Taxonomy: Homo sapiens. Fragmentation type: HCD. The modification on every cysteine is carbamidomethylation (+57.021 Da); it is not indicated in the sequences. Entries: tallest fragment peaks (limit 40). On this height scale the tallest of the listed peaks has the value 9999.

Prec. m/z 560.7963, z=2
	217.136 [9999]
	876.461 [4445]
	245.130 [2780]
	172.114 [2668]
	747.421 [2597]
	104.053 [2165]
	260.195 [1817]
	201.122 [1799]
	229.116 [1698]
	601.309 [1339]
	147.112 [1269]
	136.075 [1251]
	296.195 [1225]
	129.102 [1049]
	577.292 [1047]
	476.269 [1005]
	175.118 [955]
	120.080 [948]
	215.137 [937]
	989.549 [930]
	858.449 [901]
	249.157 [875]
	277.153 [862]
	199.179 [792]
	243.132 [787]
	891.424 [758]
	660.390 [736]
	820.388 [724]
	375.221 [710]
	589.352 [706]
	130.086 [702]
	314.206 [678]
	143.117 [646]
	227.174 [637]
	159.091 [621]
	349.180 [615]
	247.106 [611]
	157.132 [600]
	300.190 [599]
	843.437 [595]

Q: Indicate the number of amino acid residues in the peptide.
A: 10 residues.

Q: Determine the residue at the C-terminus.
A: It is lysine (K).

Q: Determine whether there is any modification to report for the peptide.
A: No, nothing to report.

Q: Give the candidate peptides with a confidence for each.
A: MLESALTDIK
Certainty: confident, 99%

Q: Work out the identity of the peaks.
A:
immonium M	104.053
y1-H2O	129.102
y1-NH3	130.086
y1	147.112
int. DI-CO	201.122
int. LT	215.137
a2	217.136
int. DI	229.116
int. LE	243.132
b2	245.130
y2	260.195
y3	375.221
y4	476.269
y5	589.352
y6	660.390
y7	747.421
y8-H2O	858.449
y8	876.461
y9	989.549

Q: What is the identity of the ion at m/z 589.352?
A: It is y5 at m/z 589.352: the last 5 residues (LTDIK), charge 1+.

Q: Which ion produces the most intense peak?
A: m/z: 217.136 | Ion: a2 | Description: the first 2 residues (ML), charge 1+, minus CO

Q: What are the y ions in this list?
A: y1, y2, y3, y4, y5, y6, y7, y8 and y9.